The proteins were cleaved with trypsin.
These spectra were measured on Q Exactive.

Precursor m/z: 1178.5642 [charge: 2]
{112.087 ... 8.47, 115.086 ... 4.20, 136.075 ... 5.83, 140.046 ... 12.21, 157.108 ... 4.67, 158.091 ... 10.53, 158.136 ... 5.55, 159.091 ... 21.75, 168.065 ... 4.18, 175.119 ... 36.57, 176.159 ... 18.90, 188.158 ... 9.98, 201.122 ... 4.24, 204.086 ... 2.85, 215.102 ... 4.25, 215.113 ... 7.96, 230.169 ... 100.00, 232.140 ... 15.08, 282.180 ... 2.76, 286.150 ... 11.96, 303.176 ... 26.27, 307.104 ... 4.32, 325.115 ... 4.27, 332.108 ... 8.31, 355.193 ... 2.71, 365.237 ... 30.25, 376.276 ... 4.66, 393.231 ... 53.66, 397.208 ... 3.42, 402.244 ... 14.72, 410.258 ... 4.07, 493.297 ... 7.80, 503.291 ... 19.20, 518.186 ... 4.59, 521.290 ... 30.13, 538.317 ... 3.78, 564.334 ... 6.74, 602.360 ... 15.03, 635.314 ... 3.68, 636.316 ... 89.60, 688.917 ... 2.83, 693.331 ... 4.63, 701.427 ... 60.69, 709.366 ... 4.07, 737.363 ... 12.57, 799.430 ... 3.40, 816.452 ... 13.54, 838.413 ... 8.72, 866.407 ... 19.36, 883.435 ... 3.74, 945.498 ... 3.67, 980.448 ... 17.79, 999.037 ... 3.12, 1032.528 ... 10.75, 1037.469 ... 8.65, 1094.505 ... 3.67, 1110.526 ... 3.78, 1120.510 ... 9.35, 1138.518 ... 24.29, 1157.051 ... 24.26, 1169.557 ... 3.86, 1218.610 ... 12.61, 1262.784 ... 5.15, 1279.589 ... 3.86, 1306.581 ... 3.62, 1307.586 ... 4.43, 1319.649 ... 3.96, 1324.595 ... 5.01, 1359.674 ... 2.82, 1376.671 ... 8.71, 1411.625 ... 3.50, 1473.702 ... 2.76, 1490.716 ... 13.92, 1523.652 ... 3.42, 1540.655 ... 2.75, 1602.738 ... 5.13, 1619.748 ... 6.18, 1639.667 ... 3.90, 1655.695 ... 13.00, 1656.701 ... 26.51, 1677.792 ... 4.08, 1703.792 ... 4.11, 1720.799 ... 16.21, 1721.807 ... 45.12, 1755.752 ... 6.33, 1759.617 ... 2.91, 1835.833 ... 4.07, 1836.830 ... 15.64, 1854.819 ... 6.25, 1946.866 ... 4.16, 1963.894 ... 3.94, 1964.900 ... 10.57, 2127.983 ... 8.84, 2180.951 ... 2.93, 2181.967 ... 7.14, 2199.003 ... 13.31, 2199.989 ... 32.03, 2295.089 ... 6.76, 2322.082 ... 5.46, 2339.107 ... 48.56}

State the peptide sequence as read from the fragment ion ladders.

With m/z 1178.5642 and charge 2+, the precursor has a neutral mass of 2355.114 Da.

In the y series, reading runs from the C-terminus and begins at water plus a proton (19.018):
y1 175.119: +156.101 = R
y2 232.140: +57.021 = G
y3 303.176: +71.036 = A
y4 402.244: +99.068 = V
y5 503.291: +101.047 = T
y6 602.360: +99.069 = V
y7 701.427: +99.067 = V
y8 816.452: +115.025 = D
y9 945.498: +129.046 = E
y10 1032.528: +87.030 = S
y11 1218.610: +186.082 = W
y12 1319.649: +101.039 = T
y13 1376.671: +57.022 = G
y14 1490.716: +114.045 = N
y15 1619.748: +129.032 = E
y16 1720.799: +101.051 = T
y17 1835.833: +115.034 = D
y18 1963.894: +128.061 = Q
Last y ion to whole peptide (MH+): 392.23 = Y with the terminal +229.16

b series | from N-terminus | start H+ (1.007):
b1 393.231: +392.224 = Y with the terminal +229.16
b2 521.290: +128.059 = Q
b3 636.316: +115.026 = D
b4 737.363: +101.047 = T
b5 866.407: +129.044 = E
b6 980.448: +114.041 = N
b7 1037.469: +57.021 = G
b8 1138.518: +101.049 = T
b9 1324.595: +186.077 = W
b10 1411.625: +87.030 = S
b11 1540.655: +129.030 = E
b12 1655.695: +115.040 = D

The assignment is [TMT6plex]-YQDTENGTWSEDVVTVAGR, and calculation gives its mass as 2355.118 Da.

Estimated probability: 99%
Peak labels: 112.087 -> immonium R-NH3, 136.075 -> immonium Y, 157.108 -> y(1)-H2O, 158.091 -> y(1)-NH3, 159.091 -> immonium W, 175.119 -> y(1), 201.122 -> internal VT, 215.102 -> internal DV, 215.113 -> y(2)-NH3, 230.169 -> whole tag, 232.140 -> y(2), 286.150 -> y(3)-NH3, 303.176 -> y(3), 332.108 -> internal SED, 365.237 -> a(1), 393.231 -> b(1), 402.244 -> y(4), 493.297 -> a(2), 503.291 -> y(5), 518.186 -> internal WSED, 521.290 -> b(2), 602.360 -> y(6), 636.316 -> b(3), 701.427 -> y(7), 709.366 -> a(4), 737.363 -> b(4), 799.430 -> y(8)-NH3, 816.452 -> y(8), 838.413 -> a(5), 866.407 -> b(5), 945.498 -> y(9), 980.448 -> b(6), 1032.528 -> y(10), 1037.469 -> b(7), 1110.526 -> a(8), 1120.510 -> b(8)-H2O, 1138.518 -> b(8), 1169.557 -> precursor-H2O++, 1218.610 -> y(11), 1306.581 -> b(9)-H2O, 1307.586 -> b(9)-H2O M+1, 1319.649 -> y(12), 1324.595 -> b(9), 1376.671 -> y(13), 1411.625 -> b(10), 1473.702 -> y(14)-NH3, 1490.716 -> y(14), 1523.652 -> b(11)-NH3, 1540.655 -> b(11), 1602.738 -> y(15)-NH3, 1619.748 -> y(15), 1655.695 -> b(12), 1703.792 -> y(16)-NH3, 1720.799 -> y(16), 1835.833 -> y(17), 1946.866 -> y(18)-NH3, 1963.894 -> y(18)